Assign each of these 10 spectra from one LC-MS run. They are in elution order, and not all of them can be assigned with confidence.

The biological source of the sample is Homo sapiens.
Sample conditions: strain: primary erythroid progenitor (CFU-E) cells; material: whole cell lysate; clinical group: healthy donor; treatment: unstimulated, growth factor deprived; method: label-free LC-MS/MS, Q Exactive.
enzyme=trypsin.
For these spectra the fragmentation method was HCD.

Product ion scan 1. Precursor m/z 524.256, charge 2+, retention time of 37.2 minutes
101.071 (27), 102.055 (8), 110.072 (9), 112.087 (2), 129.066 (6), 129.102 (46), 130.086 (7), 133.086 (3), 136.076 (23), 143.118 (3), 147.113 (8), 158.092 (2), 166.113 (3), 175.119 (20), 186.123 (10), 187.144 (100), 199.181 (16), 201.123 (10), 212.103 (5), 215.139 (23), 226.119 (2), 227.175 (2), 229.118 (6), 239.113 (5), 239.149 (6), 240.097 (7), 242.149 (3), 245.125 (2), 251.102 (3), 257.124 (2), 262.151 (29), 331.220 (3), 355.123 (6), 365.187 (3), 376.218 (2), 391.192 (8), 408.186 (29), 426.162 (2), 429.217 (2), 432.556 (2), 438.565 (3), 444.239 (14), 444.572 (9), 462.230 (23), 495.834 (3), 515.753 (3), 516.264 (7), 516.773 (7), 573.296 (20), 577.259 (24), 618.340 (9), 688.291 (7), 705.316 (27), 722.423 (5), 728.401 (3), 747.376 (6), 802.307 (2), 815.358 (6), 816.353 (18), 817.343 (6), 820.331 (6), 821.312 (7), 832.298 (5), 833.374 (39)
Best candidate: TLQQN[Deamidated]AESR (near certain)
Modifications: deamidation on N5
Chemical formula: C41H70N14O18
Explained intensity: 56%
Taxon: Homo sapiens
Order not fixed by the main ion series: T1-L2
What each peak is:
- imm(Q), 101.07
- imm(E), 102.06
- imm(R-NH3), 112.09
- y_1-NH3, 158.09
- y_1, 175.12
- a_2, 187.14
- b_2, 215.14
- internal LQ, 242.15
- y_2-NH3, 245.13
- internal QQ, 257.12
- y_2, 262.15
- y_3, 391.19
- y_7-H2O(2+), 408.19
- y_4, 462.23
- y_5, 577.26
- y_6-NH3, 688.29
- y_6, 705.32
- y_7-H2O, 815.36
- y_7-NH3, 816.35
- y_7, 833.37

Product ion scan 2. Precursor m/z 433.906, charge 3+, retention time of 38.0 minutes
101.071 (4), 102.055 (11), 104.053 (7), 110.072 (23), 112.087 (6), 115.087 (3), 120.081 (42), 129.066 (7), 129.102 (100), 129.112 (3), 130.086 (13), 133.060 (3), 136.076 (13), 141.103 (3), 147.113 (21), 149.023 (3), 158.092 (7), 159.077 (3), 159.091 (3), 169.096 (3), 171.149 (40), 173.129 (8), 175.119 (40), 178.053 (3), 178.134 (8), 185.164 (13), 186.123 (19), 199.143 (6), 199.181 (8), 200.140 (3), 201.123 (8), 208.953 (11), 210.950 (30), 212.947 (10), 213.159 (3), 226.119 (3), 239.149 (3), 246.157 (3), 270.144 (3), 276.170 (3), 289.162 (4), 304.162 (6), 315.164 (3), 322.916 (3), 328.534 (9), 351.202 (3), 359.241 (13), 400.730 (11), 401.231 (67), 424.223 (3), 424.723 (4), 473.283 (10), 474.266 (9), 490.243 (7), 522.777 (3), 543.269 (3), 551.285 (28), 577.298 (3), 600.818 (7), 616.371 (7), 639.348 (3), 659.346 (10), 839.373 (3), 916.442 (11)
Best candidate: VVGKEQGQN[Deamidated]LAR (likely) / VVGKEQGQ[Deamidated]NLAR (long shot)
Localization is not certain.
What each peak is for the leading candidate:
- imm(Q), 101.07
- imm(E), 102.06
- imm(R-NH3), 112.09
- imm(R), 129.11
- y_1-NH3, 158.09
- a_2, 171.15
- y_1, 175.12
- b_2, 199.14
- y_2, 246.16
- internal GKE, 315.16
- y_3, 359.24
- y_4, 474.27
- y_9(2+), 522.78
- y_10(2+), 551.29
- y_11(2+), 600.82
- y_6, 659.35
- y_8, 916.44

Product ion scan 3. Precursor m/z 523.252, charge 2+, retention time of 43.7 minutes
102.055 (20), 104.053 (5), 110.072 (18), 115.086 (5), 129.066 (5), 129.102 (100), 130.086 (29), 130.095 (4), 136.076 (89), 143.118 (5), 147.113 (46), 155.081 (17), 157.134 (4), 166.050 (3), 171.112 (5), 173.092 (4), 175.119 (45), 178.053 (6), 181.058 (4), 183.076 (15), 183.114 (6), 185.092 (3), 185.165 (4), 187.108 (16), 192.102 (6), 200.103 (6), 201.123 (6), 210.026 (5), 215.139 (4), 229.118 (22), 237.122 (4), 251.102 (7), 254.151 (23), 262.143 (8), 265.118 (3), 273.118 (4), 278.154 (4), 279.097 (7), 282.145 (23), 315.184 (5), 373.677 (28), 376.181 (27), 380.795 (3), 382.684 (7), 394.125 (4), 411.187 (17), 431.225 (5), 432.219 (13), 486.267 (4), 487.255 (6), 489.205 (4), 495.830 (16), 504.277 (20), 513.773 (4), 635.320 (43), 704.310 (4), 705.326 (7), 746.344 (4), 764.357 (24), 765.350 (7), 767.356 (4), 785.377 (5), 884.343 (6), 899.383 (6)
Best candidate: [Gln->pyro-Glu]-QAVEMKNDK (near certain)
Modifications: cyclisation to pyroglutamate on the N-terminus
Chemical formula: C43H72N12O16S
Explained intensity: 61%
Taxon: Homo sapiens
Order not fixed by the main ion series: Q1-A2
What each peak is:
- imm(E), 102.06
- imm(M), 104.05
- y_1-H2O, 129.10
- y_1-NH3, 130.09
- internal AV-CO, 143.12
- y_1, 147.11
- a_2, 155.08
- b_2-NH3, 166.05
- internal AV, 171.11
- b_2, 183.08
- internal VE-CO, 201.12
- internal VE, 229.12
- a_3, 254.15
- y_2, 262.14
- b_3-NH3, 265.12
- b_3, 282.15
- y_6-H2O(2+), 373.68
- y_3, 376.18
- y_6(2+), 382.68
- b_4, 411.19
- y_7(2+), 432.22
- y_4-H2O, 486.27
- y_4-NH3, 487.26
- y_4, 504.28
- y_5, 635.32
- y_6-H2O, 746.34
- y_6, 764.36

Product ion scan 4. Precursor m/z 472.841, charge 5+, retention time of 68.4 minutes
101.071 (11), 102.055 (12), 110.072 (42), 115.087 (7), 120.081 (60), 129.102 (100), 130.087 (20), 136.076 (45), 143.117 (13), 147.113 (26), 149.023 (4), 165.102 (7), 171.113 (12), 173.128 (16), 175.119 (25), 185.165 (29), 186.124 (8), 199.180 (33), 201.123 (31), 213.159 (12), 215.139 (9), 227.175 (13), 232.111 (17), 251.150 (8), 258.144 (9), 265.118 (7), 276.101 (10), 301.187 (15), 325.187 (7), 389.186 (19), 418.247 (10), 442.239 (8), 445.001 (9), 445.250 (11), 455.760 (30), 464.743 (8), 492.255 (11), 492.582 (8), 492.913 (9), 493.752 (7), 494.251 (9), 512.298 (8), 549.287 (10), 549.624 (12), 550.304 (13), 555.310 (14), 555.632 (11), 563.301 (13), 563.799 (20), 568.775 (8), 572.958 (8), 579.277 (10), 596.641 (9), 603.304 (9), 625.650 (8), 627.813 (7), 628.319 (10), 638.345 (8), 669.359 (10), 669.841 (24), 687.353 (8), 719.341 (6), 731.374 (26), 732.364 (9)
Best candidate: M[Oxidation]QLPSAAGLHPTGHQSKEELGR (very likely)
Modifications: oxidation on M1
Chemical formula: C99H162N32O33S
Explained intensity: 23%
Taxon: Homo sapiens
Order not fixed by the main ion series: M1-Q2, G8-L9, P11-K17, E18-G21
What each peak is:
- imm(Q), 101.07
- imm(E), 102.06
- imm(H), 110.07
- y_1, 175.12
- b_2, 276.10
- b_3-CH4SO, 325.19
- b_3, 389.19
- y_8-H2O(2+), 464.74
- y_13(3+), 492.58
- y_13(3+) isotope, 492.91
- y_15(3+), 549.29
- y_15(3+) isotope, 549.62
- y_16(3+), 572.96
- y_17(3+), 596.64
- y_5, 603.30
- y_18(3+), 625.65
- y_12(2+), 669.84

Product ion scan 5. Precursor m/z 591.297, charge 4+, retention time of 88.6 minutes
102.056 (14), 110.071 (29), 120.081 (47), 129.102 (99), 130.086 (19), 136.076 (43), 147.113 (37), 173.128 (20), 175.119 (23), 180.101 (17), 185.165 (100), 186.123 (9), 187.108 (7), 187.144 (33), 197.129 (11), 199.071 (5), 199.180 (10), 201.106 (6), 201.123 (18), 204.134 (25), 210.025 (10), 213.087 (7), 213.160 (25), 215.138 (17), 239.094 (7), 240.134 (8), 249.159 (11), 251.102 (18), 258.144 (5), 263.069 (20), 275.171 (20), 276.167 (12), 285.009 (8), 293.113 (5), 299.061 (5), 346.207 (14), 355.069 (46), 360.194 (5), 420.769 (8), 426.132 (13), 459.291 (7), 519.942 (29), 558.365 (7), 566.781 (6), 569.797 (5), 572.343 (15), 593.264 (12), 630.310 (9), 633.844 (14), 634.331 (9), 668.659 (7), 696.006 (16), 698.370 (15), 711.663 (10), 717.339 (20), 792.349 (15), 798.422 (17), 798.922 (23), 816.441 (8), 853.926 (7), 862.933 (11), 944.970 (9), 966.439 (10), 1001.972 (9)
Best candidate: VIM[Oxidation]DYESLEKANHEEVLAAGK (near certain)
Modifications: oxidation on M3
Chemical formula: C102H164N26O36S
Explained intensity: 53%
Taxon: Homo sapiens
Order not fixed by the main ion series: V1-I2, D4-Y5, S7-L8, A11-H13
What each peak is:
- imm(E), 102.06
- imm(H), 110.07
- y_1-H2O, 129.10
- y_1-NH3, 130.09
- imm(Y), 136.08
- y_1, 147.11
- a_2, 185.17
- y_2-H2O, 186.12
- y_2-NH3, 187.11
- y_2, 204.13
- b_2, 213.16
- y_3-NH3, 258.14
- y_3, 275.17
- y_4, 346.21
- b_3, 360.19
- internal M[Oxidation]DY, 426.13
- y_5, 459.29
- y_6, 558.37
- y_11(2+), 569.80
- y_12(2+), 633.84
- y_13(2+), 698.37
- y_19(3+), 717.34
- y_15(2+), 798.42
- y_15(2+) isotope, 798.92
- y_8, 816.44
- y_16-H2O(2+), 853.93
- y_16(2+), 862.93

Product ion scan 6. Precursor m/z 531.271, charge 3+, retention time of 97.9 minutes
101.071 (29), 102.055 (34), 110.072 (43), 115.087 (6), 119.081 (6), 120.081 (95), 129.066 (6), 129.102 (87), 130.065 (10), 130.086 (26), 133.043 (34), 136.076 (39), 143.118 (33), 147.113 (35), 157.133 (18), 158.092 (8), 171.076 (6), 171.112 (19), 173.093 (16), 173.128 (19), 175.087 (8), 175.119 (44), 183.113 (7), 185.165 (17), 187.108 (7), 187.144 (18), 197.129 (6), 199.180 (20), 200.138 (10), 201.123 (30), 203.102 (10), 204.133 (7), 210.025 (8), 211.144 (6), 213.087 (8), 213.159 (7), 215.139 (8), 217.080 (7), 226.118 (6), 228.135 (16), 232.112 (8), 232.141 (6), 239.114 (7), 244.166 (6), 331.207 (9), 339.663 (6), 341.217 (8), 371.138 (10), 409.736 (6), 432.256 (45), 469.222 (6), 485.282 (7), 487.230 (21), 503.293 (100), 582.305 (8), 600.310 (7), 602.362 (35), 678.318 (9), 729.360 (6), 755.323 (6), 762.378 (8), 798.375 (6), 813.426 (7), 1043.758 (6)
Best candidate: QMQVLETC[Carbamidomethyl]VATVGR (near certain)
Modifications: carbamidomethylation on C8
Chemical formula: C65H114N20O22S2
Explained intensity: 37%
Taxon: Homo sapiens
Order not fixed by the main ion series: Q1-V4, T7-C8
What each peak is:
- a_1, 101.07
- imm(E), 102.06
- imm(C(cam)), 133.04
- y_1-NH3, 158.09
- y_1, 175.12
- a_2, 232.11
- y_2, 232.14
- y_3, 331.21
- internal QVL, 341.22
- b_3-NH3, 371.14
- y_4, 432.26
- b_4-H2O, 469.22
- y_5-H2O, 485.28
- b_4, 487.23
- y_5, 503.29
- b_5-H2O, 582.31
- b_5, 600.31
- y_6, 602.36
- b_6, 729.36

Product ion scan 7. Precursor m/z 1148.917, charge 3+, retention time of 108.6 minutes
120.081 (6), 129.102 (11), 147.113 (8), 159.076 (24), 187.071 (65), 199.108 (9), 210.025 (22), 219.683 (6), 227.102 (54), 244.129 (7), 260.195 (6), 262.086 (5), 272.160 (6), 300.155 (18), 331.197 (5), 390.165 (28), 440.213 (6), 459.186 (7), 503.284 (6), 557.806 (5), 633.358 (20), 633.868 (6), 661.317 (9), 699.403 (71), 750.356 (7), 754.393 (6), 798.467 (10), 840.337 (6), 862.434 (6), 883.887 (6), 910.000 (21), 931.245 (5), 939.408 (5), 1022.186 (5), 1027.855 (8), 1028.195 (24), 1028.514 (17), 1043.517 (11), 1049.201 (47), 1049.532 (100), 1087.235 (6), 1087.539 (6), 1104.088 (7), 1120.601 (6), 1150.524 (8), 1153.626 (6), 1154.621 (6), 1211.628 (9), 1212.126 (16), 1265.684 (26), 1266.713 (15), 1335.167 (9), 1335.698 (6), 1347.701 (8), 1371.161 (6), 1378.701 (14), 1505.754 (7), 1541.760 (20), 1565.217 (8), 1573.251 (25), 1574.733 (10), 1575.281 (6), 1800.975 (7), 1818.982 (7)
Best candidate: DALPEYSTFDVNM[Oxidation]KPVVQEPNQKVPVNELK (very likely)
Modifications: oxidation on M13
Chemical formula: C153H242N38O50S
Explained intensity: 49%
Taxon: Homo sapiens
Order not fixed by the main ion series: D1-A2, P4-Y6, S7-D10, N12-E19, P20-K23, P25-V26, N27-E28
What each peak is:
- imm(F), 120.08
- y_1-H2O, 129.10
- y_1, 147.11
- a_2, 159.08
- b_2, 187.07
- y_2, 260.20
- a_3, 272.16
- b_3, 300.16
- internal PEY, 390.17
- internal PVNE, 440.21
- y_4, 503.28
- y_11(2+), 633.36
- y_6, 699.40
- y_7, 798.47
- y_27(3+), 1049.20
- y_27(3+) isotope, 1049.53
- y_19(2+), 1104.09
- y_20(2+), 1153.63
- y_24(2+), 1378.70
- y_16-NH3, 1800.98

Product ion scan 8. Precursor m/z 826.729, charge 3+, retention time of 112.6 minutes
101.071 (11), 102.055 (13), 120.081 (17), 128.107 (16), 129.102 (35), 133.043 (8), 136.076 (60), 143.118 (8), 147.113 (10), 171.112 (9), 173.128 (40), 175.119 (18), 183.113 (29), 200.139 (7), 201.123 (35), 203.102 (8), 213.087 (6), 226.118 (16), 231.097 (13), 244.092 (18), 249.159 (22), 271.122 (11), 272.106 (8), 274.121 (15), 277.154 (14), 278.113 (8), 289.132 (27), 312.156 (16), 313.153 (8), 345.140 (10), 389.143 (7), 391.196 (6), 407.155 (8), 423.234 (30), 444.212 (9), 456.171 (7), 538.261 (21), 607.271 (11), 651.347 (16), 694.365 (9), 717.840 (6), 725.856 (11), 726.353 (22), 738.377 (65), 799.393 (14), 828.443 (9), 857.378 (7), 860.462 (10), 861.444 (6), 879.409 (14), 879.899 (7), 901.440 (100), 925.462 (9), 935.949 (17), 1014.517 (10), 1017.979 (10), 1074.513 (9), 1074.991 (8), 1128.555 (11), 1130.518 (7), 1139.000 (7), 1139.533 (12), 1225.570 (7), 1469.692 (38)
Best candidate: VTENYLC[Carbamidomethyl]KPEDNIYSIDFTR picked at isotope +1 (very likely)
Modifications: carbamidomethylation on C7
Chemical formula: C109H165N27O37S
Explained intensity: 74%
Taxon: Homo sapiens
Order not fixed by the main ion series: V1-T2, P9-D11, F18-T19
What each peak is:
- imm(E), 102.06
- imm(F), 120.08
- imm(C(cam)), 133.04
- imm(Y), 136.08
- a_2, 173.13
- y_1, 175.12
- b_2-H2O, 183.11
- b_2, 201.12
- internal TE-CO, 203.10
- internal TE-H2O, 213.09
- internal TE, 231.10
- internal EN, 244.09
- internal YL-CO, 249.16
- internal LC[Carbamidomethyl], 274.12
- internal YL, 277.15
- internal NY, 278.11
- internal C[Carbamidomethyl]K, 289.13
- b_3-H2O, 312.16
- internal TEN, 345.14
- internal ENY-H2O, 389.14
- internal NYL, 391.20
- internal ENY, 407.16
- y_3, 423.23
- b_4, 444.21
- internal PEDN, 456.17
- y_4, 538.26
- b_5, 607.27
- y_5, 651.35
- y_6, 738.38
- y_13(2+), 799.39
- y_14(2+), 879.41
- y_7, 901.44
- y_15(2+), 935.95
- y_8, 1014.52
- y_17(2+), 1074.51
- y_9, 1128.56
- y_18-NH3(2+), 1130.52
- y_10-H2O, 1225.57
- y_12, 1469.69

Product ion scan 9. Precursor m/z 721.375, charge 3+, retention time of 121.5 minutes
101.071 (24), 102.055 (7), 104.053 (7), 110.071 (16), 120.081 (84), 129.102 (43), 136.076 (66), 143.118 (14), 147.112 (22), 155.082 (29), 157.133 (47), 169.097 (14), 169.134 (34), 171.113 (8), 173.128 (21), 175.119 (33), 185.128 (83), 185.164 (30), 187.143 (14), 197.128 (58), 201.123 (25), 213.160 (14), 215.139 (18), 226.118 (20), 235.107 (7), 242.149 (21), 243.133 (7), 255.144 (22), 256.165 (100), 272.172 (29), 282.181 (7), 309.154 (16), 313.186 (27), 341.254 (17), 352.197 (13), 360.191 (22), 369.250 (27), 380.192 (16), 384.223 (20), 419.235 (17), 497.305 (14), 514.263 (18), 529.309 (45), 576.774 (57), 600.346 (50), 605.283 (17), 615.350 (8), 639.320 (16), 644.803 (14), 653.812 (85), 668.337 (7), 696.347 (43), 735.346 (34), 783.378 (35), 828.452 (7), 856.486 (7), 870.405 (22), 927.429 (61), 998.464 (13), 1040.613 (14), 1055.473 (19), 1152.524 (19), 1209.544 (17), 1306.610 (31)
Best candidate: ALALQPVYPGPGAGSSGGYFPR (near certain)
Modifications: none
Chemical formula: C100H148N26O28
Explained intensity: 75%
Taxon: Homo sapiens
Order not fixed by the main ion series: A1-L2, P6-V7, G18-Y19
What each peak is:
- imm(Q), 101.07
- imm(F), 120.08
- imm(Y), 136.08
- internal PG, 155.08
- a_2, 157.13
- internal PV-CO, 169.13
- y_1, 175.12
- b_2, 185.13
- internal PV, 197.13
- internal QP, 226.12
- internal LQ, 242.15
- y_2-NH3, 255.14
- b_3, 256.17
- y_2, 272.17
- internal PGPG, 309.15
- internal ALQ, 313.19
- a_4, 341.25
- internal PVY, 360.19
- b_4, 369.25
- internal PGPGA, 380.19
- y_3, 419.24
- b_5, 497.31
- internal PVYPG, 514.26
- y_12(2+), 576.77
- y_13(2+), 605.28
- y_5, 639.32
- y_14-H2O(2+), 644.80
- y_14(2+), 653.81
- y_6, 696.35
- y_15(2+), 735.35
- y_7, 783.38
- b_8, 856.49
- y_8, 870.41
- y_9, 927.43
- y_10, 998.46
- y_11, 1055.47
- y_12, 1152.52
- y_13, 1209.54
- y_14, 1306.61

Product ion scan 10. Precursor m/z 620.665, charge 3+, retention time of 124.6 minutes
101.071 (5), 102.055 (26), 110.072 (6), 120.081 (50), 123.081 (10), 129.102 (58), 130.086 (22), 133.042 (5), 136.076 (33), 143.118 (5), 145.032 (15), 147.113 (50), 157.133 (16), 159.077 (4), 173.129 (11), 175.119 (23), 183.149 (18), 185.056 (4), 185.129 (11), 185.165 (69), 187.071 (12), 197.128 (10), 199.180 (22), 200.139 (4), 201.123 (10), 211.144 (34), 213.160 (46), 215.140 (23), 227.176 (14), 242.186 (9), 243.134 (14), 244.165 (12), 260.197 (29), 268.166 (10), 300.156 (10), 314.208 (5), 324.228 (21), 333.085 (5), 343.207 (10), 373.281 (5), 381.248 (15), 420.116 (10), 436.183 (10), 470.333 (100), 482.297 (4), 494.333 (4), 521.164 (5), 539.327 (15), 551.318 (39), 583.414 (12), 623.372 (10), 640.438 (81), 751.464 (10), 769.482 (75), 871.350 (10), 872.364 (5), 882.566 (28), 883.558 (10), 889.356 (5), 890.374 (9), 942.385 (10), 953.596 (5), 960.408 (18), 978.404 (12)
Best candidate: VLTSGC[Carbamidomethyl]DSSALEGLPLIK (near certain)
Modifications: carbamidomethylation on C6
Chemical formula: C80H138N20O28S
Explained intensity: 72%
Taxon: Homo sapiens
Order not fixed by the main ion series: V1-L2, S4-S9
What each peak is:
- imm(E), 102.06
- y_1-H2O, 129.10
- y_1-NH3, 130.09
- imm(C(cam)), 133.04
- y_1, 147.11
- internal AL-CO, 157.13
- internal SA, 159.08
- internal LP-CO, 183.15
- internal AL, 185.13
- a_2, 185.17
- internal EG, 187.07
- internal LT-H2O, 197.13
- internal LI-CO, 199.18
- internal LP, 211.14
- b_2, 213.16
- internal LT, 215.14
- internal LI, 227.18
- y_2-H2O, 242.19
- internal LE, 243.13
- y_2, 260.20
- internal GLP, 268.17
- internal LEG, 300.16
- b_3, 314.21
- internal LPL, 324.23
- internal GC[Carbamidomethyl]D, 333.09
- y_3, 373.28
- internal GLPL, 381.25
- internal SGC[Carbamidomethyl]D, 420.12
- y_4, 470.33
- y_5, 583.41
- y_6, 640.44
- y_7-H2O, 751.46
- y_7, 769.48
- y_8, 882.57
- y_9, 953.60
- b_10-H2O, 960.41